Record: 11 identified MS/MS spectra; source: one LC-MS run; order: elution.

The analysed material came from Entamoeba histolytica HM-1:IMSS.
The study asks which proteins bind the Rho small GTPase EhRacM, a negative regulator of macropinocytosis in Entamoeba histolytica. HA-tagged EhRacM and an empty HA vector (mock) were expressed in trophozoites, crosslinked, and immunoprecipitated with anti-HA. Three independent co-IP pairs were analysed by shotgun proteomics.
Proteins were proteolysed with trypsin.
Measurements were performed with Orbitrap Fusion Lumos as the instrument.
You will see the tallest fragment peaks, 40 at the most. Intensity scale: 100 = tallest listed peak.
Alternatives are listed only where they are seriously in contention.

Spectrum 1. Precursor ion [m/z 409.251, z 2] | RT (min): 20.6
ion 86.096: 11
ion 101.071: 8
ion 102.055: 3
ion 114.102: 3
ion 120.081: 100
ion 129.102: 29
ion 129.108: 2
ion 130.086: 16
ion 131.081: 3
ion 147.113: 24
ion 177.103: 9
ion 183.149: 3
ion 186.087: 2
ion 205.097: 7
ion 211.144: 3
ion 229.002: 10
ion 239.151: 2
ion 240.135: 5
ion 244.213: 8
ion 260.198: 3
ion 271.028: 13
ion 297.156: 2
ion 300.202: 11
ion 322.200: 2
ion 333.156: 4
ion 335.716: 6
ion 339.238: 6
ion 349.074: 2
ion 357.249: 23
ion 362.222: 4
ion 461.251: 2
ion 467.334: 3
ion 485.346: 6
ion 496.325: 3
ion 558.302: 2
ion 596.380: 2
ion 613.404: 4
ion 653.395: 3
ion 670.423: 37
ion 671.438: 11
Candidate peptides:
- FGQKPIK (confident)
Bond coverage: 6 of 6
Protein match: pyruvate dehydrogenase (NADP(+)) (EHI_051060, C4LTX6)
Residues: 465-471
Explained peaks:
ion 86.096: 11 [immonium L/I]
ion 101.071: 8 [immonium Q]
ion 102.055: 3 [?]
ion 114.102: 3 [?]
ion 120.081: 100 [immonium F]
ion 129.102: 29 [y(1)-H2O]
ion 129.108: 2 [?]
ion 130.086: 16 [y(1)-NH3]
ion 131.081: 3 [?]
ion 147.113: 24 [y(1)]
ion 177.103: 9 [a(2)]
ion 183.149: 3 [PI-CO internal]
ion 186.087: 2 [GQ internal]
ion 205.097: 7 [b(2)]
ion 211.144: 3 [PI internal]
ion 229.002: 10 [?]
ion 239.151: 2 [?]
ion 240.135: 5 [?]
ion 244.213: 8 [?]
ion 260.198: 3 [y(2)]
ion 271.028: 13 [?]
ion 297.156: 2 [?]
ion 300.202: 11 [?]
ion 322.200: 2 [?]
ion 333.156: 4 [b(3)]
ion 335.716: 6 [y(6)²⁺]
ion 339.238: 6 [y(3)-H2O]
ion 349.074: 2 [?]
ion 357.249: 23 [y(3)]
ion 362.222: 4 [?]
ion 461.251: 2 [b(4)]
ion 467.334: 3 [y(4)-H2O]
ion 485.346: 6 [y(4)]
ion 496.325: 3 [?]
ion 558.302: 2 [b(5)]
ion 596.380: 2 [y(5)-NH3]
ion 613.404: 4 [y(5)]
ion 653.395: 3 [y(6)-NH3]
ion 670.423: 37 [y(6)]
ion 671.438: 11 [?]

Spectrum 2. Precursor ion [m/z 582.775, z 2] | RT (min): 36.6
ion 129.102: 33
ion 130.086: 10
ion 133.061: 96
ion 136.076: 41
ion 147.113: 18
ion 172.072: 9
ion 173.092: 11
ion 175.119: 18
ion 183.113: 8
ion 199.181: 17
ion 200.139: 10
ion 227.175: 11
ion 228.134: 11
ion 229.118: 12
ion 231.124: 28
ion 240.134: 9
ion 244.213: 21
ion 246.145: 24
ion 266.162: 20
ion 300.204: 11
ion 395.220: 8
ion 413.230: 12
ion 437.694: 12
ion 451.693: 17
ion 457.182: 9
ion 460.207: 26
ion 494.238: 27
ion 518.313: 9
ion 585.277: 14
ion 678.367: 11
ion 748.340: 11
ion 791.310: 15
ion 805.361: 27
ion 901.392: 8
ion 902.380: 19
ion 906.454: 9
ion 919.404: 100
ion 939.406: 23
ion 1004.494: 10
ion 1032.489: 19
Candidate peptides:
- KHFGDYGNLN (confident)
Bond coverage: 7 of 9
Protein match: Uncharacterized protein (EHI_008120, C4LYE6)
Residues: 320-329
Explained peaks:
ion 129.102: 33 [?]
ion 130.086: 10 [?]
ion 133.061: 96 [y(1)]
ion 136.076: 41 [immonium Y]
ion 147.113: 18 [?]
ion 172.072: 9 [GN internal]
ion 173.092: 11 [?]
ion 175.119: 18 [?]
ion 183.113: 8 [?]
ion 199.181: 17 [?]
ion 200.139: 10 [?]
ion 227.175: 11 [?]
ion 228.134: 11 [y(2)-H2O]
ion 229.118: 12 [y(2)-NH3]
ion 231.124: 28 [?]
ion 240.134: 9 [?]
ion 244.213: 21 [?]
ion 246.145: 24 [y(2)]
ion 266.162: 20 [b(2)]
ion 300.204: 11 [?]
ion 395.220: 8 [b(3)-H2O]
ion 413.230: 12 [b(3)]
ion 437.694: 12 [?]
ion 451.693: 17 [b(8)-NH3²⁺]
ion 457.182: 9 [HFGD internal]
ion 460.207: 26 [b(8)²⁺]
ion 494.238: 27 [?]
ion 518.313: 9 [?]
ion 585.277: 14 [b(5)]
ion 678.367: 11 [?]
ion 748.340: 11 [b(6)]
ion 791.310: 15 [?]
ion 805.361: 27 [b(7)]
ion 901.392: 8 [b(8)-H2O]
ion 902.380: 19 [b(8)-NH3]
ion 906.454: 9 [?]
ion 919.404: 100 [b(8)]
ion 939.406: 23 [?]
ion 1004.494: 10 [a(9)]
ion 1032.489: 19 [b(9)]

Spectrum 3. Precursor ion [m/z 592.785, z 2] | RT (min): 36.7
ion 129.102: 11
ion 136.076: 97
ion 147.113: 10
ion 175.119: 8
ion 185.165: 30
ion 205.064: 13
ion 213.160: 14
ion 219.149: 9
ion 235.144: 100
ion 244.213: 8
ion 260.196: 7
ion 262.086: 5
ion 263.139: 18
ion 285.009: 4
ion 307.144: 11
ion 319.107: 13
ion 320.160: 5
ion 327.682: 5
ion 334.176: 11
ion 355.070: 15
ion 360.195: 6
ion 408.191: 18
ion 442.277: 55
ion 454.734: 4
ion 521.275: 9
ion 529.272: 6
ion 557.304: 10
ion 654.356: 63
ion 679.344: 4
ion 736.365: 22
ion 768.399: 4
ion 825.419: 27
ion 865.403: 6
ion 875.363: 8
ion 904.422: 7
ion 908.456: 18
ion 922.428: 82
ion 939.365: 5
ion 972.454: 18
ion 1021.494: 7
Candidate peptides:
- YVGEGSALTC[+57.0215]K (confident)
Bond coverage: 9 of 10
Protein match: EhCdc50 protein (EhCdc50, C4M6E4)
Residues: 66-76
Explained peaks:
ion 129.102: 11 [y(1)-H2O]
ion 136.076: 97 [immonium Y]
ion 147.113: 10 [y(1)]
ion 175.119: 8 [?]
ion 185.165: 30 [?]
ion 205.064: 13 [?]
ion 213.160: 14 [?]
ion 219.149: 9 [?]
ion 235.144: 100 [a(2)]
ion 244.213: 8 [?]
ion 260.196: 7 [?]
ion 262.086: 5 [TC[+57.0215] internal]
ion 263.139: 18 [b(2)]
ion 285.009: 4 [?]
ion 307.144: 11 [y(2)]
ion 319.107: 13 [?]
ion 320.160: 5 [b(3)]
ion 327.682: 5 [?]
ion 334.176: 11 [?]
ion 355.070: 15 [?]
ion 360.195: 6 [?]
ion 408.191: 18 [y(3)]
ion 442.277: 55 [?]
ion 454.734: 4 [?]
ion 521.275: 9 [y(4)]
ion 529.272: 6 [?]
ion 557.304: 10 [?]
ion 654.356: 63 [?]
ion 679.344: 4 [y(6)]
ion 736.365: 22 [y(7)]
ion 768.399: 4 [?]
ion 825.419: 27 [?]
ion 865.403: 6 [y(8)]
ion 875.363: 8 [?]
ion 904.422: 7 [y(9)-H2O]
ion 908.456: 18 [?]
ion 922.428: 82 [y(9)]
ion 939.365: 5 [?]
ion 972.454: 18 [?]
ion 1021.494: 7 [y(10)]

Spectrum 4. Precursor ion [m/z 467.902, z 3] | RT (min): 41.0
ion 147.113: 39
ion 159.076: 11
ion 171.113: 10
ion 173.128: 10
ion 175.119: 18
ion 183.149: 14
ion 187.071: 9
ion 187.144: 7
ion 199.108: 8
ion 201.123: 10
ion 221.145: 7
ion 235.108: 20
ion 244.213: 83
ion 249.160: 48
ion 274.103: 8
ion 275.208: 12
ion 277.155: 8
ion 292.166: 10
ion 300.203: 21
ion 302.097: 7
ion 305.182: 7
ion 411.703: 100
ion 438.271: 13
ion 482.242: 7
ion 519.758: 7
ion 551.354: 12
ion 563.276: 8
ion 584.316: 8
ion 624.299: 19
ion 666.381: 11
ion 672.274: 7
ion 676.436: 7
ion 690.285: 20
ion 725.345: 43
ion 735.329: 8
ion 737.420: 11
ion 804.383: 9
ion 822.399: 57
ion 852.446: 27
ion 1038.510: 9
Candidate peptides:
- YLSGEDADLYKK (confident)
Bond coverage: 9 of 11
Protein match: 60S ribosomal protein L5, putative (EHI_006860, C4LU56)
Residues: 206-217
Explained peaks:
ion 147.113: 39 [y(1)]
ion 159.076: 11 [?]
ion 171.113: 10 [?]
ion 173.128: 10 [?]
ion 175.119: 18 [?]
ion 183.149: 14 [?]
ion 187.071: 9 [?]
ion 187.144: 7 [?]
ion 199.108: 8 [?]
ion 201.123: 10 [?]
ion 221.145: 7 [?]
ion 235.108: 20 [?]
ion 244.213: 83 [?]
ion 249.160: 48 [a(2)]
ion 274.103: 8 [SGE internal]
ion 275.208: 12 [y(2)]
ion 277.155: 8 [b(2)]
ion 292.166: 10 [?]
ion 300.203: 21 [?]
ion 302.097: 7 [GED internal]
ion 305.182: 7 [?]
ion 411.703: 100 [?]
ion 438.271: 13 [y(3)]
ion 482.242: 7 [y(8)-H2O²⁺]
ion 519.758: 7 [y(9)²⁺]
ion 551.354: 12 [y(4)]
ion 563.276: 8 [y(10)²⁺]
ion 584.316: 8 [?]
ion 624.299: 19 [?]
ion 666.381: 11 [y(5)]
ion 672.274: 7 [?]
ion 676.436: 7 [?]
ion 690.285: 20 [?]
ion 725.345: 43 [?]
ion 735.329: 8 [?]
ion 737.420: 11 [y(6)]
ion 804.383: 9 [?]
ion 822.399: 57 [?]
ion 852.446: 27 [y(7)]
ion 1038.510: 9 [y(9)]

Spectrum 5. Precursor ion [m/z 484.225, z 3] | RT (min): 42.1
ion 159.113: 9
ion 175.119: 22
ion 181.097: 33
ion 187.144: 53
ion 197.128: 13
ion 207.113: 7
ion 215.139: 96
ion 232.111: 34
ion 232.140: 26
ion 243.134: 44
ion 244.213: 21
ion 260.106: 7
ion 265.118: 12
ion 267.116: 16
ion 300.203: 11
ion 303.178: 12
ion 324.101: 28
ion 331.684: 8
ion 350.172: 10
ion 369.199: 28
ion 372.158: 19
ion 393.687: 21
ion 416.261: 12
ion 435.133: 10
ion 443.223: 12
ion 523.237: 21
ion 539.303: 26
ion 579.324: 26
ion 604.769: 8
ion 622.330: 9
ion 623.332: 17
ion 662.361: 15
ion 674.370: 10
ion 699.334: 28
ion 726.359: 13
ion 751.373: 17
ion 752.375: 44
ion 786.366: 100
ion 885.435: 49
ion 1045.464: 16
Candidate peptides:
- LEYC[+57.0215]VSC[+57.0215]GIHGR (confident)
Bond coverage: 9 of 11
Explained peaks:
ion 159.113: 9 [?]
ion 175.119: 22 [y(1)]
ion 181.097: 33 [?]
ion 187.144: 53 [?]
ion 197.128: 13 [?]
ion 207.113: 7 [?]
ion 215.139: 96 [a(2)]
ion 232.111: 34 [C[+57.0215]V-CO internal]
ion 232.140: 26 [y(2)]
ion 243.134: 44 [b(2)]
ion 244.213: 21 [?]
ion 260.106: 7 [C[+57.0215]V internal]
ion 265.118: 12 [?]
ion 267.116: 16 [?]
ion 300.203: 11 [?]
ion 303.178: 12 [?]
ion 324.101: 28 [YC[+57.0215] internal]
ion 331.684: 8 [?]
ion 350.172: 10 [y(6)²⁺]
ion 369.199: 28 [y(3)]
ion 372.158: 19 [?]
ion 393.687: 21 [y(7)²⁺]
ion 416.261: 12 [?]
ion 435.133: 10 [?]
ion 443.223: 12 [y(8)²⁺]
ion 523.237: 21 [y(9)²⁺]
ion 539.303: 26 [y(5)]
ion 579.324: 26 [?]
ion 604.769: 8 [y(10)²⁺]
ion 622.330: 9 [?]
ion 623.332: 17 [?]
ion 662.361: 15 [?]
ion 674.370: 10 [?]
ion 699.334: 28 [y(6)]
ion 726.359: 13 [?]
ion 751.373: 17 [?]
ion 752.375: 44 [?]
ion 786.366: 100 [y(7)]
ion 885.435: 49 [y(8)]
ion 1045.464: 16 [y(9)]

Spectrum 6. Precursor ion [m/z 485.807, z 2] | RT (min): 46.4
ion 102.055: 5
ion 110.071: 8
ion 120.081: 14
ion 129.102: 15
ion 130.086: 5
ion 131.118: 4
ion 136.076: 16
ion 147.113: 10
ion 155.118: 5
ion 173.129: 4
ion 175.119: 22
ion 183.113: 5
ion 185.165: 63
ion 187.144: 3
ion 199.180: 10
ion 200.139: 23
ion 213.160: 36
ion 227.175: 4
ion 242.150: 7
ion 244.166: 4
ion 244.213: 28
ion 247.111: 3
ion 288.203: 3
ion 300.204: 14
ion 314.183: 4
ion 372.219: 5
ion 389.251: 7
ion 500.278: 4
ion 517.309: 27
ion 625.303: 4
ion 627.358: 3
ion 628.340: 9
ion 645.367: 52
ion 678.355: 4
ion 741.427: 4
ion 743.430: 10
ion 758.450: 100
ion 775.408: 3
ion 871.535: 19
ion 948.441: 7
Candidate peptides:
- VLLQQTIR (confident)
Bond coverage: 7 of 7
Protein match: Uncharacterized protein (EHI_020080, C4MAN1)
Residues: 77-84
Explained peaks:
ion 102.055: 5 [?]
ion 110.071: 8 [?]
ion 120.081: 14 [?]
ion 129.102: 15 [?]
ion 130.086: 5 [?]
ion 131.118: 4 [?]
ion 136.076: 16 [?]
ion 147.113: 10 [?]
ion 155.118: 5 [?]
ion 173.129: 4 [?]
ion 175.119: 22 [y(1)]
ion 183.113: 5 [?]
ion 185.165: 63 [a(2)]
ion 187.144: 3 [?]
ion 199.180: 10 [LL-CO internal]
ion 200.139: 23 [?]
ion 213.160: 36 [b(2)]
ion 227.175: 4 [LL internal]
ion 242.150: 7 [LQ internal]
ion 244.166: 4 [?]
ion 244.213: 28 [?]
ion 247.111: 3 [?]
ion 288.203: 3 [y(2)]
ion 300.204: 14 [?]
ion 314.183: 4 [y(5)-H2O²⁺]
ion 372.219: 5 [?]
ion 389.251: 7 [y(3)]
ion 500.278: 4 [y(4)-NH3]
ion 517.309: 27 [y(4)]
ion 625.303: 4 [?]
ion 627.358: 3 [y(5)-H2O]
ion 628.340: 9 [y(5)-NH3]
ion 645.367: 52 [y(5)]
ion 678.355: 4 [?]
ion 741.427: 4 [y(6)-NH3]
ion 743.430: 10 [?]
ion 758.450: 100 [y(6)]
ion 775.408: 3 [?]
ion 871.535: 19 [y(7)]
ion 948.441: 7 [?]

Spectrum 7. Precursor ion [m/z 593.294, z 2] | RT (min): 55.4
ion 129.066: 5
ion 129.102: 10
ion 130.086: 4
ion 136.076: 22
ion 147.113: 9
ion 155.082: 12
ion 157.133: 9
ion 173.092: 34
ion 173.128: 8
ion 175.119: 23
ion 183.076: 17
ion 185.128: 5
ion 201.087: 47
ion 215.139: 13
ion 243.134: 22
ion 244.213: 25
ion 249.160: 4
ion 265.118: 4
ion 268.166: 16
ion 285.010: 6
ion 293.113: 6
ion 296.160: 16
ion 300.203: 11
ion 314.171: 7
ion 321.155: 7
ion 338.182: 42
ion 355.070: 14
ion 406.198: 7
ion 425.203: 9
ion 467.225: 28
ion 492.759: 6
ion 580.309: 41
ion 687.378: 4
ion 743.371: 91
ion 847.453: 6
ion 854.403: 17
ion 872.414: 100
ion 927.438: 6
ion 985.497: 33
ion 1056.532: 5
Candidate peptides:
- EAIEYIEYR (confident)
Bond coverage: 8 of 8
Explained peaks:
ion 129.066: 5 [?]
ion 129.102: 10 [?]
ion 130.086: 4 [?]
ion 136.076: 22 [immonium Y]
ion 147.113: 9 [?]
ion 155.082: 12 [?]
ion 157.133: 9 [AI-CO internal]
ion 173.092: 34 [a(2)]
ion 173.128: 8 [?]
ion 175.119: 23 [y(1)]
ion 183.076: 17 [b(2)-H2O]
ion 185.128: 5 [AI internal]
ion 201.087: 47 [b(2)]
ion 215.139: 13 [IE-CO internal]
ion 243.134: 22 [IE internal]
ion 244.213: 25 [?]
ion 249.160: 4 [?]
ion 265.118: 4 [EY-CO internal]
ion 268.166: 16 [?]
ion 285.010: 6 [?]
ion 293.113: 6 [EY internal]
ion 296.160: 16 [b(3)-H2O]
ion 300.203: 11 [?]
ion 314.171: 7 [b(3)]
ion 321.155: 7 [y(2)-NH3]
ion 338.182: 42 [y(2)]
ion 355.070: 14 [?]
ion 406.198: 7 [IEY internal]
ion 425.203: 9 [b(4)-H2O]
ion 467.225: 28 [y(3)]
ion 492.759: 6 [?]
ion 580.309: 41 [y(4)]
ion 687.378: 4 [?]
ion 743.371: 91 [y(5)]
ion 847.453: 6 [?]
ion 854.403: 17 [y(6)-H2O]
ion 872.414: 100 [y(6)]
ion 927.438: 6 [?]
ion 985.497: 33 [y(7)]
ion 1056.532: 5 [y(8)]

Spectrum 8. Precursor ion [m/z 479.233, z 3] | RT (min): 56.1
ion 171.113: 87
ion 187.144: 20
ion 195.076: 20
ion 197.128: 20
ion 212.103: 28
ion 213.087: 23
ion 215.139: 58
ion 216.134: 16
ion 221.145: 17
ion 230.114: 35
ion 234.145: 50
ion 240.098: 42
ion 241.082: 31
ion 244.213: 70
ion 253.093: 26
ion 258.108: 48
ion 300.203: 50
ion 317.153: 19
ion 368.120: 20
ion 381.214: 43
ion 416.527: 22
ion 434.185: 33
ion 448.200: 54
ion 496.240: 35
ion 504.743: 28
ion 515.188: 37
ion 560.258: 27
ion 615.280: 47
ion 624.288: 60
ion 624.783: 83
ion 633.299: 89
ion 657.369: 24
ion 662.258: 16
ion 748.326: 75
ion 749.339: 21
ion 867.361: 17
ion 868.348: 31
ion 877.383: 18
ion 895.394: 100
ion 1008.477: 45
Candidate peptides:
- AVQEIFDHDFSK (confident)
Bond coverage: 8 of 11
Protein match: PPi-type phosphoenolpyruvate carboxykinase 2 (PEPCK2, C4M1E4)
Residues: 516-527
Explained peaks:
ion 171.113: 87 [b(2)]
ion 187.144: 20 [?]
ion 195.076: 20 [?]
ion 197.128: 20 [?]
ion 212.103: 28 [?]
ion 213.087: 23 [?]
ion 215.139: 58 [?]
ion 216.134: 16 [y(2)-H2O]
ion 221.145: 17 [?]
ion 230.114: 35 [QE-CO internal]
ion 234.145: 50 [y(2)]
ion 240.098: 42 [QE-H2O internal]
ion 241.082: 31 [?]
ion 244.213: 70 [?]
ion 253.093: 26 [DH internal]
ion 258.108: 48 [QE internal]
ion 300.203: 50 [?]
ion 317.153: 19 [y(5)²⁺]
ion 368.120: 20 [DHD internal]
ion 381.214: 43 [y(3)]
ion 416.527: 22 [?]
ion 434.185: 33 [?]
ion 448.200: 54 [y(7)²⁺]
ion 496.240: 35 [y(4)]
ion 504.743: 28 [y(8)²⁺]
ion 515.188: 37 [FDHD internal]
ion 560.258: 27 [y(9)-H2O²⁺]
ion 615.280: 47 [?]
ion 624.288: 60 [y(10)-H2O²⁺]
ion 624.783: 83 [y(10)-NH3²⁺]
ion 633.299: 89 [y(5)]
ion 657.369: 24 [?]
ion 662.258: 16 [?]
ion 748.326: 75 [y(6)]
ion 749.339: 21 [?]
ion 867.361: 17 [?]
ion 868.348: 31 [?]
ion 877.383: 18 [y(7)-H2O]
ion 895.394: 100 [y(7)]
ion 1008.477: 45 [y(8)]

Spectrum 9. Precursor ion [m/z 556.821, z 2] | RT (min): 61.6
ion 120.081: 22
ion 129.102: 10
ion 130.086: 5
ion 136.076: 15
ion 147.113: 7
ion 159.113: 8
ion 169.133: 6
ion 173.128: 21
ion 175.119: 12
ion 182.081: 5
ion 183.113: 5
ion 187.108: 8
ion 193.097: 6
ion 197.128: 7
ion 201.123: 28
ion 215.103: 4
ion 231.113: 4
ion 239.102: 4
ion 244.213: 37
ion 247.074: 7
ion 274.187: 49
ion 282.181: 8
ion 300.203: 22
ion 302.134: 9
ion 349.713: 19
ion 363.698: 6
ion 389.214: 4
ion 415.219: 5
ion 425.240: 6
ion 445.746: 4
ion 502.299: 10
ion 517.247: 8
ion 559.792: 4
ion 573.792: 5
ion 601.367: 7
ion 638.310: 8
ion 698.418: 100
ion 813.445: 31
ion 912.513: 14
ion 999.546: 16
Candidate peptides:
- LSVDPVIDVR (confident)
Bond coverage: 9 of 9
Protein match: HEAT repeat domain containing protein (EHI_124870, C4M981)
Residues: 293-302
Explained peaks:
ion 120.081: 22 [?]
ion 129.102: 10 [?]
ion 130.086: 5 [?]
ion 136.076: 15 [?]
ion 147.113: 7 [?]
ion 159.113: 8 [SV-CO internal]
ion 169.133: 6 [PV-CO internal]
ion 173.128: 21 [a(2)]
ion 175.119: 12 [y(1)]
ion 182.081: 5 [?]
ion 183.113: 5 [b(2)-H2O]
ion 187.108: 8 [SV internal]
ion 193.097: 6 [?]
ion 197.128: 7 [PV internal]
ion 201.123: 28 [b(2)]
ion 215.103: 4 [VD internal]
ion 231.113: 4 [?]
ion 239.102: 4 [?]
ion 244.213: 37 [?]
ion 247.074: 7 [?]
ion 274.187: 49 [y(2)]
ion 282.181: 8 [b(3)-H2O]
ion 300.203: 22 [?]
ion 302.134: 9 [SVD internal]
ion 349.713: 19 [y(6)²⁺]
ion 363.698: 6 [?]
ion 389.214: 4 [y(3)]
ion 415.219: 5 [b(4)]
ion 425.240: 6 [DPVI internal]
ion 445.746: 4 [?]
ion 502.299: 10 [y(4)]
ion 517.247: 8 [?]
ion 559.792: 4 [?]
ion 573.792: 5 [?]
ion 601.367: 7 [y(5)]
ion 638.310: 8 [?]
ion 698.418: 100 [y(6)]
ion 813.445: 31 [y(7)]
ion 912.513: 14 [y(8)]
ion 999.546: 16 [y(9)]

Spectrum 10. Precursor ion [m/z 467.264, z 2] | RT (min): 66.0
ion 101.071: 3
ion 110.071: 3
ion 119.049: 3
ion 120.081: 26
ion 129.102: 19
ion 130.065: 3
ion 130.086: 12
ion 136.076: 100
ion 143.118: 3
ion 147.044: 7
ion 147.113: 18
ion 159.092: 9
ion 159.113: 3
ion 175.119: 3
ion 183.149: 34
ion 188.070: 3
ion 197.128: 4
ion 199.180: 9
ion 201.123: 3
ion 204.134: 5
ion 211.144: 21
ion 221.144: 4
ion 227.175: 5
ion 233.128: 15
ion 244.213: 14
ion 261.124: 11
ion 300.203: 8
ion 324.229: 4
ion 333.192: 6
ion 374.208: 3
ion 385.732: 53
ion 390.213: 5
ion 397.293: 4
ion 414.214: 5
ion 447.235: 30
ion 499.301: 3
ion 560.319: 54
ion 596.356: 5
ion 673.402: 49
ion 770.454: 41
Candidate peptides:
- YPLLGGWK (confident)
Bond coverage: 7 of 7
Explained peaks:
ion 101.071: 3 [?]
ion 110.071: 3 [?]
ion 119.049: 3 [?]
ion 120.081: 26 [?]
ion 129.102: 19 [y(1)-H2O]
ion 130.065: 3 [?]
ion 130.086: 12 [y(1)-NH3]
ion 136.076: 100 [immonium Y]
ion 143.118: 3 [?]
ion 147.044: 7 [?]
ion 147.113: 18 [y(1)]
ion 159.092: 9 [immonium W]
ion 159.113: 3 [?]
ion 175.119: 3 [?]
ion 183.149: 34 [PL-CO internal]
ion 188.070: 3 [?]
ion 197.128: 4 [?]
ion 199.180: 9 [LL-CO internal]
ion 201.123: 3 [?]
ion 204.134: 5 [?]
ion 211.144: 21 [PL internal]
ion 221.144: 4 [?]
ion 227.175: 5 [LL internal]
ion 233.128: 15 [a(2)]
ion 244.213: 14 [?]
ion 261.124: 11 [b(2)]
ion 300.203: 8 [?]
ion 324.229: 4 [PLL internal]
ion 333.192: 6 [y(2)]
ion 374.208: 3 [b(3)]
ion 385.732: 53 [y(7)²⁺]
ion 390.213: 5 [y(3)]
ion 397.293: 4 [?]
ion 414.214: 5 [LGGW internal]
ion 447.235: 30 [y(4)]
ion 499.301: 3 [?]
ion 560.319: 54 [y(5)]
ion 596.356: 5 [?]
ion 673.402: 49 [y(6)]
ion 770.454: 41 [y(7)]

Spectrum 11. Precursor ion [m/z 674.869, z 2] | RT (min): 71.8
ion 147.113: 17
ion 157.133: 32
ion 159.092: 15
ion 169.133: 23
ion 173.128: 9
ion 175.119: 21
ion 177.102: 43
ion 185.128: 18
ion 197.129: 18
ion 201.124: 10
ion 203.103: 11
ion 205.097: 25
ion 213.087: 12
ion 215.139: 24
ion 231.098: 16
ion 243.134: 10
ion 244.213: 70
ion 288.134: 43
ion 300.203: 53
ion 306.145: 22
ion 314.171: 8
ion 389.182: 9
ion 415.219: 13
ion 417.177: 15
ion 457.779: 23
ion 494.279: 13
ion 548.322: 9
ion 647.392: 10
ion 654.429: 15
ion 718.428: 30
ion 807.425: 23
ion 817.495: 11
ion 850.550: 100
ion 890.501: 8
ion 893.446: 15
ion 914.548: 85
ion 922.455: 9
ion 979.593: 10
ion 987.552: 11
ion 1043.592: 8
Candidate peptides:
- GFTEPVAVM[+15.9949]LLR (confident)
Bond coverage: 8 of 11
Protein match: 60S ribosomal protein L7, putative (EHI_141990, C4LW44)
Residues: 87-98
Explained peaks:
ion 147.113: 17 [?]
ion 157.133: 32 [?]
ion 159.092: 15 [?]
ion 169.133: 23 [?]
ion 173.128: 9 [?]
ion 175.119: 21 [y(1)]
ion 177.102: 43 [a(2)]
ion 185.128: 18 [?]
ion 197.129: 18 [?]
ion 201.124: 10 [?]
ion 203.103: 11 [?]
ion 205.097: 25 [b(2)]
ion 213.087: 12 [?]
ion 215.139: 24 [?]
ion 231.098: 16 [?]
ion 243.134: 10 [?]
ion 244.213: 70 [?]
ion 288.134: 43 [b(3)-H2O]
ion 300.203: 53 [?]
ion 306.145: 22 [b(3)]
ion 314.171: 8 [?]
ion 389.182: 9 [?]
ion 415.219: 13 [?]
ion 417.177: 15 [b(4)-H2O]
ion 457.779: 23 [y(8)²⁺]
ion 494.279: 13 [?]
ion 548.322: 9 [y(4)]
ion 647.392: 10 [y(5)]
ion 654.429: 15 [y(6)-CH4SO]
ion 718.428: 30 [y(6)]
ion 807.425: 23 [?]
ion 817.495: 11 [y(7)]
ion 850.550: 100 [y(8)-CH4SO]
ion 890.501: 8 [?]
ion 893.446: 15 [?]
ion 914.548: 85 [y(8)]
ion 922.455: 9 [?]
ion 979.593: 10 [y(9)-CH4SO]
ion 987.552: 11 [?]
ion 1043.592: 8 [y(9)]